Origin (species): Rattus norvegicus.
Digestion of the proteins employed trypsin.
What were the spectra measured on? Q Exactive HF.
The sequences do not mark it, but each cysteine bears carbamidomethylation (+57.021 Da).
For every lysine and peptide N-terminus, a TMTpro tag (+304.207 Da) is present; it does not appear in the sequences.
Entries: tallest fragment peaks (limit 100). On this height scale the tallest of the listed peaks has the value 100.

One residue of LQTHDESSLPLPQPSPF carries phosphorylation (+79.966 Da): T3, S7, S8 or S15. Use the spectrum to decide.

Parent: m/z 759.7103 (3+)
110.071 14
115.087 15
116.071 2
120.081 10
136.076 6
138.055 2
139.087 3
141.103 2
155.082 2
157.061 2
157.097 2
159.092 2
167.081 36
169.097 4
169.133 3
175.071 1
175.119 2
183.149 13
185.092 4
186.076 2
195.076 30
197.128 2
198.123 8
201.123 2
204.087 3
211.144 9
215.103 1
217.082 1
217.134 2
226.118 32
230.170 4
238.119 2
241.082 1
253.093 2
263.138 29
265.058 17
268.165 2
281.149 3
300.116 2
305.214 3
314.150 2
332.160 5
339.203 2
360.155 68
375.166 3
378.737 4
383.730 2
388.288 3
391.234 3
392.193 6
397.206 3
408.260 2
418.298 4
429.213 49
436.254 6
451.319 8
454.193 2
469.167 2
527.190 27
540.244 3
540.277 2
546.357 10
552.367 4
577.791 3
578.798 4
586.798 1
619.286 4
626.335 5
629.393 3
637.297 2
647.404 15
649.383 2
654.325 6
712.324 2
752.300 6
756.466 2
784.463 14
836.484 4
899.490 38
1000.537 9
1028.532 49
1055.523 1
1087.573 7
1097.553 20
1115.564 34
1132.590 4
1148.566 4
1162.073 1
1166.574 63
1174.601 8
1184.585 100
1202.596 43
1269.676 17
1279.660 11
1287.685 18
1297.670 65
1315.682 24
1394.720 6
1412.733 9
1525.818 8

LQTHDESSLPLPQPS(ph)PF, with S15 as the site. There is a fit between y4 at 527.190, b8 at 1202.596 and b9 at 1315.682 and S15, and none between y4 at 527.190, b8 at 1202.596 and b9 at 1315.682 and S8. ion(s): y4 at 527.190, b7 at 1115.564 and b8 at 1202.596 | fits: S15 | does not fit: S7. ion(s): b5 at 899.490, b6 at 1028.532 and b8 at 1202.596 | fits: S15 | does not fit: T3.

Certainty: 99%
Ions assigned:
110.071 imm H
120.081 imm F
157.061 internal-SS-18
175.071 internal-SS
183.149 internal-LP-28
198.123 internal-PQ-28
201.123 internal-SL
211.144 internal-LP
217.082 internal-ES
226.118 internal-PQ
253.093 internal-HD
263.138 y2
265.058 internal-PS(ph)
305.214 whole tag
332.160 y3-98
339.203 internal-LPQ
383.730 b4-18^2
418.298 b1
429.213 y4-98
436.254 internal-PLPQ
469.167 internal-HDES
527.190 y4
546.357 b2
629.393 b3-18
647.404 b3
654.325 y6-98
752.300 y6
756.466 a4
784.463 b4
899.490 b5
1000.537 a6
1028.532 b6
1087.573 a7
1097.553 b7-18
1115.564 b7
1174.601 a8
1184.585 b8-18
1202.596 b8
1287.685 a9
1297.670 b9-18
1315.682 b9
1394.720 b10-18
1412.733 b10
1525.818 b11